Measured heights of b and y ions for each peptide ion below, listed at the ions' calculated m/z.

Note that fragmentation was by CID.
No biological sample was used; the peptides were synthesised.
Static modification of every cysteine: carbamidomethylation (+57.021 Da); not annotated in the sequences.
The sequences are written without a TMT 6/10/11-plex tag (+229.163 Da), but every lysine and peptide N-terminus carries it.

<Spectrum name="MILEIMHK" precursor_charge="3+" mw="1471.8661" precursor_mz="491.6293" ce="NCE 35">
<m_z>257.171 322.691 361.211 376.276 379.233 443.755 474.295 513.335 549.306 556.839 587.379 644.375 716.421 757.459 829.505 960.546</m_z>
<intensity>799 300 30 759 210 20 90 999 200 10 130 270 829 30 619 320</intensity>
<ann>"y_2²⁺" "y_3²⁺" "b_1" "y_1" "y_4²⁺" "y_5²⁺" "b_2" "y_2" "b_7²⁺" "y_7²⁺" "b_3" "y_3" "b_4" "y_4" "b_5" "b_6"</ann>
</Spectrum>

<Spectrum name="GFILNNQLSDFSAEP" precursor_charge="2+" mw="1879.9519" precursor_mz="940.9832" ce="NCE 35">
<m_z>403.182 434.260 547.344 550.251 660.428 665.278 752.310 774.471 865.394 888.514 993.452 1016.573 1107.495 1129.657 1216.689 1221.538 1331.716 1334.622 1478.784 1565.816 1636.853 1765.896</m_z>
<intensity>34 138 585 103 413 69 34 999 138 138 69 275 138 689 207 34 275 34 413 103 241 34</intensity>
<ann>"y_4" "b_2" "b_3" "y_5" "b_4" "y_6" "y_7" "b_5" "y_8" "b_6" "y_9" "b_7" "y_10" "b_8" "b_9" "y_11" "b_10" "y_12" "b_11" "b_12" "b_13" "b_14"</ann>
</Spectrum>

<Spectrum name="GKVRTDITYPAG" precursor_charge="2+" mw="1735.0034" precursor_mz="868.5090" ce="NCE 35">
<m_z>244.129 407.193 558.351 614.893 621.324 644.450 665.416 725.417 743.518 746.948 795.474 830.993 837.399 899.619 993.500 1092.568 1115.694 1228.778 1329.825 1449.826 1492.889</m_z>
<intensity>10 30 999 100 20 60 250 290 20 829 250 290 50 10 30 20 100 30 40 40 120</intensity>
<ann>"y_3" "y_4" "b_6²⁺" "b_7²⁺" "y_6" "b_2" "b_8²⁺" "y_11²⁺" "b_3" "b_9²⁺" "b_10²⁺" "b_11²⁺" "y_8" "b_4" "y_9" "y_10" "b_6" "b_7" "b_8" "y_11" "b_9"</ann>
</Spectrum>

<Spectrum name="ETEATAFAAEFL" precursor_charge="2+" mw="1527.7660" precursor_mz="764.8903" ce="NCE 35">
<m_z>279.170 408.213 479.250 550.287 589.303 660.340 697.356 832.425 869.440 940.477 979.493 1050.531 1121.568 1250.610</m_z>
<intensity>277 166 111 277 111 222 500 666 111 55 999 721 388 666</intensity>
<ann>"y_2" "y_3" "y_4" "y_5" "b_3" "b_4" "y_6" "b_6" "y_8" "y_9" "b_7" "b_8" "b_9" "b_10"</ann>
</Spectrum>